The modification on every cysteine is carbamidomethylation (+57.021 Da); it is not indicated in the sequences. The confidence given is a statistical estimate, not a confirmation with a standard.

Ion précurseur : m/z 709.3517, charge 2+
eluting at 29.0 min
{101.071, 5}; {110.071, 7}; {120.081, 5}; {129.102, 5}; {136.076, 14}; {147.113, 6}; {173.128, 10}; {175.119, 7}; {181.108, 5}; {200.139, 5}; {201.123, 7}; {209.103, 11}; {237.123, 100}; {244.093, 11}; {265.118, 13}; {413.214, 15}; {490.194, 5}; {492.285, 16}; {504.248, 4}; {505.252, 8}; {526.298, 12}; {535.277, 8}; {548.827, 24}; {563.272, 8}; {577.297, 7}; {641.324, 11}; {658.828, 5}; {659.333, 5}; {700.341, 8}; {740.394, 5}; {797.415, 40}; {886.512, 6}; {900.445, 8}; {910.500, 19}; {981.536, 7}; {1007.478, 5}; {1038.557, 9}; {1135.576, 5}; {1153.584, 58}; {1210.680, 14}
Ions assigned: 237.123 a_2, 1153.584 y_11, 797.415 y_7, 910.500 y_8, 413.214 y_3, 136.076 immonium Y, 265.118 b_2, 526.298 y_4, 244.093 N[Deamidated]GA internal, 641.324 y_5, 1038.557 y_10, 700.341 prec-H2O++, 110.071 immonium H, 981.536 y_9, 577.297 y_11++, 147.113 y_1, 740.394 y_6, 129.102 y_1-H2O, 659.333 y_12++ 13C, 658.828 y_12++, 1135.576 y_11-H2O, 490.194 b_5-H2O
Assignment: TYN[Deamidated]GALGVDIHEK
Assignment confidence: very strong
PTMs: deamidation on N3; Chemical formula: C62H96N16O22; Calculated mass: 1416.6885 Da; Backbone bonds with an ion: 11 of 12; Precursor neutral mass: 1416.689 Da; Order not fixed by the main ion series: H11-E12

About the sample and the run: The sample was digested using trypsin. Which instrument and fragmentation? Orbitrap Exploris 480 and HCD.